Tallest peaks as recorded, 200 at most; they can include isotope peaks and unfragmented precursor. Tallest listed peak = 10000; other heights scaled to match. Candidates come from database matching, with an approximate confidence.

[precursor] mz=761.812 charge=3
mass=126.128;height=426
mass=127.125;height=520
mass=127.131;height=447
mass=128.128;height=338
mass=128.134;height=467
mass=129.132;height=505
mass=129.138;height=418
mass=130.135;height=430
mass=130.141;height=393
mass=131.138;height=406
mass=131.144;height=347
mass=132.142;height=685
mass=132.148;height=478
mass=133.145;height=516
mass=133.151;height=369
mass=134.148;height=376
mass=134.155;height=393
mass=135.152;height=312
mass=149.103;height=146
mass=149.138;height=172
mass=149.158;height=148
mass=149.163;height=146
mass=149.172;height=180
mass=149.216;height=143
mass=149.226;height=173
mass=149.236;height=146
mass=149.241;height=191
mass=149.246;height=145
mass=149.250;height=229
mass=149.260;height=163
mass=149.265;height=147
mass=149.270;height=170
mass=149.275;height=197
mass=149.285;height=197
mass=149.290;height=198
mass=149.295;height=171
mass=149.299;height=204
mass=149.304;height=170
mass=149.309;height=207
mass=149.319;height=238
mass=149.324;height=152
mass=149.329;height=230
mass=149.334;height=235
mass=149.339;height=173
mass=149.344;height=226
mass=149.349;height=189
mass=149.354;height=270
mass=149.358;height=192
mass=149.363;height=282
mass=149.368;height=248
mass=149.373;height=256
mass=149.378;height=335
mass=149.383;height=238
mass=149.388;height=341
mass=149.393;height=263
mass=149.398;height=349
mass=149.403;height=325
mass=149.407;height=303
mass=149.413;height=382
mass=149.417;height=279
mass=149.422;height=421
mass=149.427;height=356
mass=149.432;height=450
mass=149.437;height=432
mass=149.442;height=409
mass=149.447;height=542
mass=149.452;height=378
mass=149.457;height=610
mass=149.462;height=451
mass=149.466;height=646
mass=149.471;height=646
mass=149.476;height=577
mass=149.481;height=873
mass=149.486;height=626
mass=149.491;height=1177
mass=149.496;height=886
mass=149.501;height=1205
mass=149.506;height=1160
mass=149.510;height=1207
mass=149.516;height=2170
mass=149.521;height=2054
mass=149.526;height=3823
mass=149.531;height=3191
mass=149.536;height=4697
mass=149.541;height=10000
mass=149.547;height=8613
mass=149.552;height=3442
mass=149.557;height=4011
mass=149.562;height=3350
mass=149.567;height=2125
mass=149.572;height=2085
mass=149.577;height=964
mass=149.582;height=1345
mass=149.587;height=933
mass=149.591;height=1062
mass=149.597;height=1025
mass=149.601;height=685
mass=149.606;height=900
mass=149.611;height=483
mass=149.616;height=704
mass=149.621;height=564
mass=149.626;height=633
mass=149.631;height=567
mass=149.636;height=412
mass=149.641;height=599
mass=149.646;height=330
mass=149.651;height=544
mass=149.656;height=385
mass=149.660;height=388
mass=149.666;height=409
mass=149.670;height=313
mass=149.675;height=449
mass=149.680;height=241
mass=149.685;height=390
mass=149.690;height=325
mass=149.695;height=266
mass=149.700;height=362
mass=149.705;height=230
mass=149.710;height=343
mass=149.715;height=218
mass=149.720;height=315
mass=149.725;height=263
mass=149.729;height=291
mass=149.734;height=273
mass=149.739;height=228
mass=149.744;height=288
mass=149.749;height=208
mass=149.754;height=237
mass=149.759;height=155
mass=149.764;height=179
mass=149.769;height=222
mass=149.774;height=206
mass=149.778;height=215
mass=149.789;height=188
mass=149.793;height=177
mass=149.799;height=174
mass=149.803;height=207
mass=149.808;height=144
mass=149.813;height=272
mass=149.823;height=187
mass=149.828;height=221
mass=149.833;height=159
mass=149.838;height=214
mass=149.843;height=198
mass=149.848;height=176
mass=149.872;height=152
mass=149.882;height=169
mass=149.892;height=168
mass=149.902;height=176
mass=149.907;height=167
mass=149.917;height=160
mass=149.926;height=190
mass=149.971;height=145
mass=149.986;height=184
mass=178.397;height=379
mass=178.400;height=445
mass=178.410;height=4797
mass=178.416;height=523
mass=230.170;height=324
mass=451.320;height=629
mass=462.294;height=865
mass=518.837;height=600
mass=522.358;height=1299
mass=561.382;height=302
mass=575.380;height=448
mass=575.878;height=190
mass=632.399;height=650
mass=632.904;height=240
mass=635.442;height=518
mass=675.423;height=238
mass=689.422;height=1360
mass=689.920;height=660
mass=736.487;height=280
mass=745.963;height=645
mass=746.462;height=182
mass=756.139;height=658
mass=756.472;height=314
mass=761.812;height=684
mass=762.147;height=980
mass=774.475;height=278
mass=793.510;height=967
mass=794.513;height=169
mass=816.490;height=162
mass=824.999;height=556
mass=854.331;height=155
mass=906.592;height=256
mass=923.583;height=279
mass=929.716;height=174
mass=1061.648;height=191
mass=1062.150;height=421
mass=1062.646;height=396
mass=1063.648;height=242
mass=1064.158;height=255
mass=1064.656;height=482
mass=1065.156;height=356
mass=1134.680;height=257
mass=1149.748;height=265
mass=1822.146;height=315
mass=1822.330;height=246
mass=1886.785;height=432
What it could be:
  [TMTpro]-K[TMTpro]ADLINNLGTIAK[TMTpro] | highly likely, 90%
Molecular formula: C84[13C]21H182N20[15N]6O28
Cleavages seen: 10 of 12
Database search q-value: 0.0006
Precursor neutral mass: 2282.414 Da
Assignments: 451.320 y1, 522.358 y2, 635.442 y3, 736.487 y4, 793.510 y5, 906.592 y6, 1134.680 y8, 923.583 b3, 462.294 b3²⁺, 518.837 b4²⁺, 1149.748 b5, 575.380 b5²⁺, 632.399 b6²⁺, 689.422 b7²⁺, 745.963 b8²⁺, 774.475 b9²⁺, 824.999 b10²⁺, 816.490 b10-NH3²⁺, 756.139 precursor-NH3³⁺, 761.812 precursor³⁺, 126.128 tag reporter, 127.125 tag reporter, 127.131 tag reporter, 128.128 tag reporter, 128.134 tag reporter, 129.132 tag reporter, 129.138 tag reporter, 130.135 tag reporter, 130.141 tag reporter, 131.138 tag reporter, 131.144 tag reporter, 132.142 tag reporter, 132.148 tag reporter, 133.145 tag reporter, 133.151 tag reporter, 134.148 tag reporter, 134.155 tag reporter, 135.152 tag reporter, 575.878 b5²⁺ M+1, 632.904 b6²⁺ M+1, 689.920 b7²⁺ M+1, 746.462 b8²⁺ M+1, 756.472 precursor-NH3³⁺ M+1, 762.147 precursor³⁺ M+1, 794.513 y5 M+1

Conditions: Species sampled: Homo sapiens. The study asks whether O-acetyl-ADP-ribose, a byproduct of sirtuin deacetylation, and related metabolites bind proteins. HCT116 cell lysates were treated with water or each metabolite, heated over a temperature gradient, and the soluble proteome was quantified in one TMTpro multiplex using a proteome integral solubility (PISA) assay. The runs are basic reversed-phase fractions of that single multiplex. Sample conditions: strain: HCT116; material: cell lysate; extract: soluble fraction after 48-58 °C heat gradient; multiplexed treatments: water control, O-acetyl-ADP-ribose, ADP-ribose, nicotinamide, NAD, AMP (1 mM each). The digestion used trypsin. The measurements used Orbitrap Fusion Lumos as the mass spectrometer and HCD for fragmentation.